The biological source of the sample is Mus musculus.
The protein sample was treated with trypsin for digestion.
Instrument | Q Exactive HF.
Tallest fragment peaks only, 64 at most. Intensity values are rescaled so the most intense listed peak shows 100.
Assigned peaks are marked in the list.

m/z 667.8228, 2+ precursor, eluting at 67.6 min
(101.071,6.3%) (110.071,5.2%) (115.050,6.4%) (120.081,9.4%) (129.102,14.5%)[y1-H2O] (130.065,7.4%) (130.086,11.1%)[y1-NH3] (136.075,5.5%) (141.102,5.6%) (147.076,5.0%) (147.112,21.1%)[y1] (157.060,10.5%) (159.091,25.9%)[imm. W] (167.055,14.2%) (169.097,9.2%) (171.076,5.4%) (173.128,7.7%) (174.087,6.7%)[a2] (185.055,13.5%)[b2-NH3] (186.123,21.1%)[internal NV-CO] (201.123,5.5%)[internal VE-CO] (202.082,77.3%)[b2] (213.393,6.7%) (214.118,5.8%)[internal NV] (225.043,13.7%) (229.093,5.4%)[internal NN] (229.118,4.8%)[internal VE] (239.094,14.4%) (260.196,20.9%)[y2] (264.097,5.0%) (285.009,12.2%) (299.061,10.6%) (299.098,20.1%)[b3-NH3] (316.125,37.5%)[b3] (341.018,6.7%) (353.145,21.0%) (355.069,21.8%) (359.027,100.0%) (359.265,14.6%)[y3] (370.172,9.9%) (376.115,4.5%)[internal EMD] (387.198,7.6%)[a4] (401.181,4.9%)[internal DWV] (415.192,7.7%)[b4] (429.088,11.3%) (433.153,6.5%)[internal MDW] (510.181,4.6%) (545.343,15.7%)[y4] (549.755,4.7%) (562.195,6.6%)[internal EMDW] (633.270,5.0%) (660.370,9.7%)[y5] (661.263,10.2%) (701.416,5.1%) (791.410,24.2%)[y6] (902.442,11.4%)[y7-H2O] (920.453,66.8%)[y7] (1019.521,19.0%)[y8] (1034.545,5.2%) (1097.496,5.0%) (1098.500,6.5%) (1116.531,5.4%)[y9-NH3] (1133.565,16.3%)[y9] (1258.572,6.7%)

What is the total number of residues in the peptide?
11 residues in total.

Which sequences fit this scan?
SNNVEMDWVLK, 99%

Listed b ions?
b2, b3 and b4.

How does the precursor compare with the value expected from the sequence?
theoretical_mz=667.8241; error=-1.9 ppm.